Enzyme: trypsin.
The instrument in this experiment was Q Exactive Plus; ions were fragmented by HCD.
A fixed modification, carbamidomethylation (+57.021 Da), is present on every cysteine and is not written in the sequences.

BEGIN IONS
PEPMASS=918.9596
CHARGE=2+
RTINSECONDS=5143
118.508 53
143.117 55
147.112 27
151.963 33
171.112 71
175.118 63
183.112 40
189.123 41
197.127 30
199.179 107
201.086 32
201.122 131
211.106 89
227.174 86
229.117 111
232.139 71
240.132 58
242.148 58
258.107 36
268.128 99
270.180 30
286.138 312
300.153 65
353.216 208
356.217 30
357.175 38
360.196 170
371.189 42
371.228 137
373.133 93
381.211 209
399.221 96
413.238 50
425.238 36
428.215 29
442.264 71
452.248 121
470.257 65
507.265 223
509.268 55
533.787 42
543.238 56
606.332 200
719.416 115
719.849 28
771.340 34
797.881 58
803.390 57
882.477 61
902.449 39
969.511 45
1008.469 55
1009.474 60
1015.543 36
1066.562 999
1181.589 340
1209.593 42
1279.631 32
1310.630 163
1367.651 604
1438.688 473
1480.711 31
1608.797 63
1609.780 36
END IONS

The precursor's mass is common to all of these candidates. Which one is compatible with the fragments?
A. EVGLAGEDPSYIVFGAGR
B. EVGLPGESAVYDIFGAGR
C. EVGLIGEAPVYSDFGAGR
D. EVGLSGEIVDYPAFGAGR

Candidate A.

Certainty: confident
Peak annotations: 143.117 int. GL-CO; 171.112 int. GL; 175.118 y1; 201.122 a2; 211.106 b2-H2O; 229.117 b2; 232.139 y2; 242.148 int. GLA; 258.107 int. AGE; 268.128 b3-H2O; 270.180 int. VGL; 286.138 b3; 360.196 y4; 371.189 int. LAGE; 371.228 a4; 373.133 int. AGED; 381.211 b4-H2O; 399.221 b4; 442.264 a5; 452.248 b5-H2O; 470.257 b5; 507.265 y5; 509.268 b6-H2O; 533.787 y10++; 606.332 y6; 719.416 y7; 719.849 y14++; 771.340 b8; 882.477 y8; 969.511 y9; 1066.562 y10; 1181.589 y11; 1310.630 y12; 1367.651 y13; 1438.688 y14; 1608.797 y16